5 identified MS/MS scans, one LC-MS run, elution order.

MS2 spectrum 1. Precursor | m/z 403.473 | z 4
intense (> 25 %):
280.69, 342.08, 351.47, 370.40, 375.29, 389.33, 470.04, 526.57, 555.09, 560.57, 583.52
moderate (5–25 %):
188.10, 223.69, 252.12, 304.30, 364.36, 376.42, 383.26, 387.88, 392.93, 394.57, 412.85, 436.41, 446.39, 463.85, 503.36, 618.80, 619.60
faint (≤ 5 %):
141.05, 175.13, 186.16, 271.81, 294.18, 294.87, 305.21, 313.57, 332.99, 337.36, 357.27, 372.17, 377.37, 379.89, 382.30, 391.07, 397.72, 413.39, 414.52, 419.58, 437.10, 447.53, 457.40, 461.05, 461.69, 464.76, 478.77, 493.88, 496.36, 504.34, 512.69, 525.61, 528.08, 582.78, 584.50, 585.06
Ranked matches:
* [TMTpro]-GRHEPGLGGAAER: 99%
Modifications: a TMTpro tag on the N-terminus | Bonds covered: 7 of 12 | Source protein: Telomeric repeat-binding factor 2 (Terf2, O35144) | Residues: 74-86
Interpreted peaks:
ion	m/z
y4^2	223.69
y6^2	280.69
y2	304.30
y7^2	337.36
b7^3	351.47
b8^3	370.40
y3	375.29
y3 isotope	376.42
b9^3	389.33
b4^2	392.93
y4	446.39
y4 isotope	447.53
b6^2	470.04
y5	503.36
y5 isotope	504.34
b7^2	526.57
b8^2	555.09
b9^2	583.52
b10^2	618.80

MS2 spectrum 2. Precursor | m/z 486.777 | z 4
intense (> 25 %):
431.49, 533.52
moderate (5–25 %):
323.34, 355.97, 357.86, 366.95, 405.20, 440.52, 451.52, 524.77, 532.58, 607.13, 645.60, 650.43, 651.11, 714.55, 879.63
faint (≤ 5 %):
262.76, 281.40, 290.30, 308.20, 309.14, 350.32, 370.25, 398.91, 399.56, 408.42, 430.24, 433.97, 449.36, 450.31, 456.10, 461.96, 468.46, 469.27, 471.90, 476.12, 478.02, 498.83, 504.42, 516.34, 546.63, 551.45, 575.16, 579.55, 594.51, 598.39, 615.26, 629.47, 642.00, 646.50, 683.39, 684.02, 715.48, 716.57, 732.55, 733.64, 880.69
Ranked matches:
* [TMTpro]-LNISFPATGC[Carbamidomethyl]QK[TMTpro]: 99%
Modifications: a TMTpro tag on the N-terminus, carbamidomethylation on C10 and a TMTpro tag on K12 | Bonds covered: 8 of 11 | Source protein: Small ribosomal subunit protein eS6 (Rps6, P62754) | Residues: 3-14
Interpreted peaks:
ion	m/z
y2^2	290.30
b4^2	366.95
y4^2	398.91
b5^2 or y5-H2O^2	440.52
y5^2	449.36
y1	451.52
a2	504.42
b2	532.58
y7^2	533.52
b8^2	575.16
y2	579.55
b9-H2O^2	594.51
y8^2	607.13
b3	645.60
b3 isotope	646.50
y9^2	650.43
b4-H2O	714.55
b4	732.55
b4 isotope	733.64
b5	879.63

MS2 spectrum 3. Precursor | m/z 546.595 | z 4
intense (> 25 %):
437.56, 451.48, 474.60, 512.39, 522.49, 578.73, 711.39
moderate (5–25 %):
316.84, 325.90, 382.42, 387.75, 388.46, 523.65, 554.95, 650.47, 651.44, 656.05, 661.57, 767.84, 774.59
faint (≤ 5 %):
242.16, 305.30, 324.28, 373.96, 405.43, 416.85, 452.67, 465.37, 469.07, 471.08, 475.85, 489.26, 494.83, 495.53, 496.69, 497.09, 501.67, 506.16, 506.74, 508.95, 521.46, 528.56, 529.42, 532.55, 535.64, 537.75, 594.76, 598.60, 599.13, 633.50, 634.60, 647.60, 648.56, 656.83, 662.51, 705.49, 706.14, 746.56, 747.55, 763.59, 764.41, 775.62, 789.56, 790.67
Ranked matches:
* [TMTpro]-LQDLVDK[TMTpro]LQAK[TMTpro]: 99%
Modifications: a TMTpro tag on the N-terminus, a TMTpro tag on K7 and a TMTpro tag on K11 | Bonds covered: 8 of 10
Interpreted peaks:
ion	m/z
y3^2	325.90
y4^2	382.42
b4^2	387.75
b5^2	437.56
y1	451.48
y1 isotope	452.67
y2	522.49
y2 isotope	523.65
y5^2	598.60
y3	650.47
y3 isotope	651.44
y6^2	656.05
b3	661.57
b3 isotope	662.51
y7^2	705.49
b7^2	711.39
y4	763.59
y4 isotope	764.41
b8^2	767.84
b4	774.59
b4 isotope	775.62

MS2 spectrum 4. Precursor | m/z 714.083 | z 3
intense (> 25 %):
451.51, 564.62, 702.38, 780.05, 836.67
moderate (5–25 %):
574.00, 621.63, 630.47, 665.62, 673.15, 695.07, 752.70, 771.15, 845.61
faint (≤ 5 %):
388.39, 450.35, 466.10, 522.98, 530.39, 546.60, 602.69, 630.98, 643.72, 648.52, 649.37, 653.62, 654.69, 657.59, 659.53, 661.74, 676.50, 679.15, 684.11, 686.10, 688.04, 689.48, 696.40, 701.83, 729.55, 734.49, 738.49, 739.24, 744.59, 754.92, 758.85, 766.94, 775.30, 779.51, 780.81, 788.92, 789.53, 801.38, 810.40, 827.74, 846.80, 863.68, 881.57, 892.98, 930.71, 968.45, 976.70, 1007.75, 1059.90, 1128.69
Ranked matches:
* [TMTpro]-TPVTNLESLESTLK[TMTpro]: 99%
Modifications: a TMTpro tag on the N-terminus and a TMTpro tag on K14 | Bonds covered: 7 of 13 | Source protein: Retinol dehydrogenase 5 (Rdh5, O55240) | Residues: 210-223
Interpreted peaks:
ion	m/z
y1	451.51
y2-H2O	546.60
y2	564.62
b8^2	574.00
b3	602.69
b9-H2O^2	621.63
y3	665.62
b10-H2O^2	686.10
b10^2	695.07
b11-H2O^2	729.55
y4	752.70
b12-H2O^2	780.05
b13-H2O^2	836.67
b13^2	845.61
y5	881.57

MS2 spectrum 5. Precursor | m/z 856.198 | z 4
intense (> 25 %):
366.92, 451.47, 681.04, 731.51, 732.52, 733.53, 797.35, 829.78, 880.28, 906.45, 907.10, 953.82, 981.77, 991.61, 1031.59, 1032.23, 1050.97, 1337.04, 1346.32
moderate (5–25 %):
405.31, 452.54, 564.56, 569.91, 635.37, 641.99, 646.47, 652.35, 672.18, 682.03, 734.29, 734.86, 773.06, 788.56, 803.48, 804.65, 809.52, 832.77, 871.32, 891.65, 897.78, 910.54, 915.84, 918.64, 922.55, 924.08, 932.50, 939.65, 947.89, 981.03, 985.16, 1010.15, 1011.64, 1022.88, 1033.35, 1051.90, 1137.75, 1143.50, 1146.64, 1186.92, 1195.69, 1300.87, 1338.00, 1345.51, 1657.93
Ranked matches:
* [TMTpro]-IVEYLQSYDEITAMTGDGVNDAPALK[TMTpro]: 99%
Modifications: a TMTpro tag on the N-terminus and a TMTpro tag on K26 | Bonds covered: 19 of 25 | Source protein: Sarcoplasmic/endoplasmic reticulum calcium ATPase 1 (Atp2a1, Q8R429) | Residues: 687-712
Interpreted peaks:
ion	m/z
y4^2	366.92
y1	451.47
y1 isotope	452.54
y2	564.56
y3	635.37
b3	646.47
y10^2	652.35
y11^2	681.04
y12^2	731.51
y4	732.52
y4 isotope	733.53
b10^2	773.06
y13^2	797.35
y5	803.48
b4	809.52
b11^2	829.78
y14^2	832.77
b12^2	880.28
b13-H2O^2	906.45
b13^2	915.84
y6	918.64
b5	922.55
y16^2	939.65
b14^2	981.03
b15^2	1031.59
b6 or b16-H2O^2	1050.97
b7	1137.75
y19^2	1143.50
b19^2	1195.69
b8	1300.87
b22-H2O^2	1337.04
b11	1657.93

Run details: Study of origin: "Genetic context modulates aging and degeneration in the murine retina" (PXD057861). Material from Mus musculus was analysed. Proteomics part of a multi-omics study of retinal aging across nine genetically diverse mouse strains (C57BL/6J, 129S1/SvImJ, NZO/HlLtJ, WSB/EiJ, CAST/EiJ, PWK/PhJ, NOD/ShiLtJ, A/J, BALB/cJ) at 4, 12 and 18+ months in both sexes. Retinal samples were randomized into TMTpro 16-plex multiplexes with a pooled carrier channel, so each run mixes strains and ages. Experimental condition: material: retina; mixed conditions: nine mouse strains at 4, 12 and 18 months, both sexes, plus pooled carrier channel. The peptides come from proteins digested with trypsin. Instrument: Orbitrap Eclipse; fragmentation: CID. Low-resolution MS/MS; allow 0.5 m/z on fragment masses.